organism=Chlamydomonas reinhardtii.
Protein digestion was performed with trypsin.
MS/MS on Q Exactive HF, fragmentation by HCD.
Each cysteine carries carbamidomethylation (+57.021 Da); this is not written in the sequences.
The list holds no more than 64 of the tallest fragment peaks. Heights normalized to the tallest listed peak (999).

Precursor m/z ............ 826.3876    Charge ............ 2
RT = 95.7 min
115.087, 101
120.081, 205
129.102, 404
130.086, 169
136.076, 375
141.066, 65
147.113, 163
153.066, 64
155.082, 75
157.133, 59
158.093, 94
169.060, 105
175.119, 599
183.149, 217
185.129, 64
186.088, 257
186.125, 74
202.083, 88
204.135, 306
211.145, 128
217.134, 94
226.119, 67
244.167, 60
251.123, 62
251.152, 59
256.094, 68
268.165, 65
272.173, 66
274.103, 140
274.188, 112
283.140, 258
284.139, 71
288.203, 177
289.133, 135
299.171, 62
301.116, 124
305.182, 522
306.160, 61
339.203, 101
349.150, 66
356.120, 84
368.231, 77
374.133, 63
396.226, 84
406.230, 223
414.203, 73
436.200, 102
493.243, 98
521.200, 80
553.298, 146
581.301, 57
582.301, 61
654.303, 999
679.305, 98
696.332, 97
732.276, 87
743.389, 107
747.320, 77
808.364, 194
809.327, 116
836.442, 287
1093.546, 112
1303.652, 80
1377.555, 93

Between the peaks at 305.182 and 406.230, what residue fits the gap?
The residue matching the gap of 101.048 is threonine (T), residue mass 101.048.

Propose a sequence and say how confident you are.
- GQDMYHITWNTTGK (confidence 99%)

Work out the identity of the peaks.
{"129.102": "y1-H2O", "130.086": "y1-NH3", "136.076": "imm(Y)", "147.113": "y1", "158.093": "a2", "169.060": "b2-NH3", "186.088": "b2", "186.125": "y2-H2O", "204.135": "y2", "301.116": "b3", "305.182": "y3", "406.230": "y4", "732.276": "b6"}

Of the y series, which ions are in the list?
y1, y2, y3 and y4.

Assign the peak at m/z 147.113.
m/z 147.113 is labelled y1, which refers to the last residue (K), charge 1+.

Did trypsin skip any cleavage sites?
Missed cleavages: none.

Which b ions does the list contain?
b2, b3 and b6.